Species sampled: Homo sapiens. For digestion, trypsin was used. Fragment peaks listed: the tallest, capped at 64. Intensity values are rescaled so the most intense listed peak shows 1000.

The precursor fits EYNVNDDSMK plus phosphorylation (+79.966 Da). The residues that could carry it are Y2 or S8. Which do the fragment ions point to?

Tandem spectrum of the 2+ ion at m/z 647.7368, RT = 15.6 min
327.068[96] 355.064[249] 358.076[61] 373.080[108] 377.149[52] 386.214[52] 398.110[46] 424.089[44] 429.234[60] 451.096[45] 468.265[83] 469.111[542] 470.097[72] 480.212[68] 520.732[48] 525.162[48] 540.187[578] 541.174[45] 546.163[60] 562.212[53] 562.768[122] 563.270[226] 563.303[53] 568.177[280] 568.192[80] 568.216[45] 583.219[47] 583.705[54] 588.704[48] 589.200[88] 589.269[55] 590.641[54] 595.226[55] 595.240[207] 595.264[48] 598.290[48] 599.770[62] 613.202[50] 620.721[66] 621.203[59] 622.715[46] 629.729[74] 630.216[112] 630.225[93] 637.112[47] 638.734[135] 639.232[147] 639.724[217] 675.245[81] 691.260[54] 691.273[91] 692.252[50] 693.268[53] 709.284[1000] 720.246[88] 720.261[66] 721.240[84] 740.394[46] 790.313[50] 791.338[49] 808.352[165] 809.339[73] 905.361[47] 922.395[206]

Answer: Y2 (EY(+79.97)NVNDDSMK). What is seen for y5 at 595.240, y6 at 709.284 and y8 at 922.395 fits Y2 and does not fit S8.

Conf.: 0.99
Peaks accounted for:
* 373.080 = b2
* 469.111 = b3-H2O
* 470.097 = b3-NH3
* 480.212 = y4
* 568.177 = b4-H2O
* 583.219 = y9^2
* 595.240 = y5
* 638.734 = precursor-H2O^2
* 639.232 = precursor-H2O^2 M+1
* 691.273 = y6-H2O
* 692.252 = y6-NH3
* 709.284 = y6
* 808.352 = y7
* 905.361 = y8-NH3
* 922.395 = y8